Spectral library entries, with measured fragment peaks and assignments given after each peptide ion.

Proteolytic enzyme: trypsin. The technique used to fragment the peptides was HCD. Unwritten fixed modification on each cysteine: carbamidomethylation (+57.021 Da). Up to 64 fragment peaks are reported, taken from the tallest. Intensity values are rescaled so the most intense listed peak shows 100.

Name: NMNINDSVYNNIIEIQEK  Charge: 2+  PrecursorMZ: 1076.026
<peaks>
170.092(19.31)
183.150(6.07)
200.140(22.91) internal-NI-CO
218.097(22.41) a2
228.135(13.49) internal-NI
229.066(13.28) b2-NH3
230.077(4.88) internal-ND
240.136(4.24)
246.091(100.00) b2
258.113(4.85)
258.146(7.75) y2-H2O
276.157(11.85) y2
298.089(4.68)
331.178(6.12)
342.127(5.41) b3-H2O
342.177(10.60) internal-NIN
343.109(11.06) b3-NH3
348.120(8.21)
360.134(64.16) b3
360.185(4.67)
366.131(4.91)
371.194(4.42) internal-EIQ
386.205(19.71) y3-H2O
387.189(23.07) y3-NH3
398.170(6.11)
404.216(28.25) y3
428.198(5.26)
445.222(5.81) a4
457.209(5.85) internal-NIND
473.220(20.24) b4
505.243(7.93) internal-YNNI
517.299(33.84) y4
584.300(4.67)
628.331(7.50) y5-H2O
646.343(46.95) y5
685.272(5.71) b6-NH3
740.325(6.98)
746.334(6.65)
754.284(4.28)
759.427(37.16) y6
772.303(7.45) b7-NH3
789.333(5.31) b7
790.304(4.81)
806.374(5.55)
845.435(4.55)
853.376(5.14)
858.426(11.75)
870.397(4.34)
871.371(5.28) b8-NH3
872.518(11.63) y7
903.384(7.76)
920.407(8.46)
986.556(15.15) y8
1016.483(4.47)
1100.606(20.21) y9
1263.664(54.74) y10
1362.733(11.85) y11
1449.761(20.28) y12
1547.755(7.92) y13-NH3
1564.797(13.11) y13
1661.805(9.42) y14-NH3
1678.839(37.08) y14
1715.825(6.70)
1791.890(7.97)
</peaks>
ID confidence: high, 99%

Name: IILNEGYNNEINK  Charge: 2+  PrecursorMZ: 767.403
<peaks>
150.741(4.87)
157.852(4.77)
183.114(5.14)
186.087(5.21)
199.159(9.15)
199.181(100.00) a2
199.205(5.07)
211.108(4.88)
212.102(4.38)
216.098(5.31) internal-NE-CO
227.176(61.08) b2
228.135(15.45) internal-LN
235.145(6.51)
244.094(12.32) internal-NE
261.157(16.42) y2
263.141(5.63)
279.065(4.21)
341.218(4.87) internal-ILN
357.177(8.96) internal-LNE
359.156(4.93)
374.241(10.48) y3
503.283(6.24) y4
533.161(4.44)
578.239(5.38)
617.328(8.83) y5
621.503(4.88)
633.280(4.97)
714.352(5.46) y6-NH3
731.376(15.21) y6
894.427(12.16) y7
917.406(6.18)
951.456(40.01) y8
952.436(9.54)
1066.636(4.74)
1080.497(21.52) y9
1108.480(7.30)
1172.905(4.98)
1177.524(6.87) y10-NH3
1194.538(33.20) y10
1307.628(38.72) y11
</peaks>
ID confidence: high, 99%

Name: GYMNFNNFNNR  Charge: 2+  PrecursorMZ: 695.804
<peaks>
147.113(62.16)
156.077(9.38)
173.129(9.85)
175.120(15.92) y1
184.073(53.47)
185.166(10.64)
187.145(27.12)
193.097(52.59) a2
195.040(20.36)
199.181(35.35)
200.141(10.38)
201.099(11.74)
211.084(10.00)
212.067(55.81)
216.099(12.07)
221.093(16.14) b2
227.177(18.55)
228.134(11.83)
229.094(78.22)
234.124(9.91)
246.092(14.92)
289.165(9.55) y2
294.182(100.00)
309.086(13.88)
326.110(24.29)
327.205(16.93)
343.137(11.16)
382.134(10.67)
393.251(55.18)
403.203(12.77) y3
442.231(12.59)
443.191(10.72)
506.333(21.15)
550.276(14.27) y4
556.273(12.01)
613.284(13.51)
620.377(48.71)
622.171(9.52)
635.320(10.99)
639.194(13.70)
664.319(20.80) y5
679.319(9.74)
719.446(41.65)
738.282(9.02)
754.345(10.30)
761.342(10.14) y6-NH3
778.366(43.43) y6
779.359(14.65)
834.476(43.95)
850.375(14.51)
925.426(36.01) y7
948.523(60.64)
965.417(13.78)
977.470(9.56)
1022.462(12.52) y8-NH3
1039.479(45.78) y8
1049.554(48.83)
1064.481(20.30)
1146.572(17.64)
1153.498(9.67) y9-NH3
1163.607(44.53)
1164.525(10.23)
1165.558(11.99)
1170.515(14.87) y9
</peaks>
ID confidence: high, 99%

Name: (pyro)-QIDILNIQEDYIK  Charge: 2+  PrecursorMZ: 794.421
<peaks>
197.129(15.48) a2
201.124(27.71)
225.121(14.49) b2
228.135(25.12) internal-LN
340.151(33.69) b3
361.884(14.43)
423.264(18.71) y3
425.241(100.00) a4
453.236(68.16) b4
538.291(13.44) y4
667.323(13.29) y5
778.363(31.67) y6-NH3
908.471(47.66) y7
1022.520(92.38) y8
1118.554(19.34) y9-NH3
1135.598(77.83) y9
</peaks>
ID confidence: high, 99%

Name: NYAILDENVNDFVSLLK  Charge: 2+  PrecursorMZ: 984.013
<peaks>
229.480(7.53)
250.120(29.57) a2
260.198(10.90) y2
278.114(73.88) b2
298.143(8.25)
307.130(10.12)
349.152(100.00) b3
359.119(15.12) internal-DEN
421.580(7.81)
441.303(8.15)
444.213(8.14)
460.317(13.84) y4
462.234(15.20) b4
505.741(7.91)
535.219(8.24)
716.597(7.41)
935.527(14.64) y8
1148.632(12.57) y10
1277.691(11.77) y11
1392.704(23.46) y12
1403.694(44.21)
1505.785(29.93) y13
1619.899(9.83)
</peaks>
ID confidence: high, 99%

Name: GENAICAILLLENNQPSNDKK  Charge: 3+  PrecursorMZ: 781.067
<peaks>
170.061(39.48)
173.093(36.18)
183.077(26.88)
186.088(22.35)
187.072(50.20) b2
187.108(53.27) y3-NH3²⁺
199.180(27.54)
200.142(19.06)
201.087(37.79)
201.125(19.31)
210.025(25.95)
215.102(29.17)
226.083(21.42)
227.177(29.03)
232.075(24.45)
249.160(46.51)
254.152(16.42)
255.150(49.22)
272.177(71.88)
275.209(21.62) y2
277.154(23.44)
283.144(21.29)
294.181(39.26)
300.170(25.68)
301.118(64.40) b3
327.132(17.47)
333.193(21.35)
344.156(40.06) a4
345.160(96.97) internal-AIC
355.131(17.70) b4-NH3
372.151(63.87) b4
440.218(45.83)
458.246(72.41) internal-ICAI
571.333(21.34)
619.308(20.35)
688.367(100.00) y6
739.384(22.29)
750.344(41.87)
772.888(24.35)
819.416(17.70)
849.413(24.43)
899.343(30.10)
920.460(17.25) y16-NH3²⁺
928.988(46.83) y16²⁺
929.476(39.04)
956.357(22.34)
956.857(38.01)
977.477(26.93)
985.527(36.18) y17²⁺
1013.902(38.94)
1044.524(34.40) y9
1046.502(17.08)
1173.559(51.66) y10
1198.549(27.22)
1260.644(31.67)
1261.625(33.35)
1269.613(18.02) y11-NH3
1284.632(21.98)
1286.636(68.12) y11
1347.614(18.57)
1399.717(40.50) y12
1400.698(34.74)
1512.801(26.29) y13
1513.781(25.59)
</peaks>
ID confidence: high, 99%